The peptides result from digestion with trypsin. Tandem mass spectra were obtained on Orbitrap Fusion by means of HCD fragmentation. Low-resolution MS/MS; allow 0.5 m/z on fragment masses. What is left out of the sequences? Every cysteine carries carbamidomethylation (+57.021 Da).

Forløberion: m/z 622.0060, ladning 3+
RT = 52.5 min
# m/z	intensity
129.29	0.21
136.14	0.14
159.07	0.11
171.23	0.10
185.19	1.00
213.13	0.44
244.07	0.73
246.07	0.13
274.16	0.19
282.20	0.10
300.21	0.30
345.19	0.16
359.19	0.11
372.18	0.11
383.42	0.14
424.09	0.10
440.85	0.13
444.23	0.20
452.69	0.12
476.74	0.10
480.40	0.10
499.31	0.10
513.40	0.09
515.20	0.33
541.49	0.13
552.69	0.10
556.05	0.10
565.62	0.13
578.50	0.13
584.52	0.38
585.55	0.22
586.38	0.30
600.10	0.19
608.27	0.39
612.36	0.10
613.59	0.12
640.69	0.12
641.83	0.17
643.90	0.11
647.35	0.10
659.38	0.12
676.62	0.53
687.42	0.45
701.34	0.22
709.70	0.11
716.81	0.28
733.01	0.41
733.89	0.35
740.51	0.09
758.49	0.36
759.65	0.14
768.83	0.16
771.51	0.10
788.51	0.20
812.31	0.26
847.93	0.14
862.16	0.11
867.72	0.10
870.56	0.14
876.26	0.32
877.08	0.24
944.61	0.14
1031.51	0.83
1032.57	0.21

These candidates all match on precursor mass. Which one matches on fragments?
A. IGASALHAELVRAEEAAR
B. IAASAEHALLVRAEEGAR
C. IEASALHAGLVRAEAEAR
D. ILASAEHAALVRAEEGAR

Answer: A

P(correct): 99%
Identified fragments: 171.23 [b(2)]; 246.07 [y(2)]; 300.21 [y(3)-NH3]; 513.40 [b(6)]; 565.62 [y(16)+++]; 584.52 [y(17)+++]; 608.27 [y(11)++]; 676.62 [y(12)++]; 733.01 [y(13)++]; 768.83 [y(14)++]; 812.31 [y(15)++]; 847.93 [y(16)++]; 876.26 [y(17)++]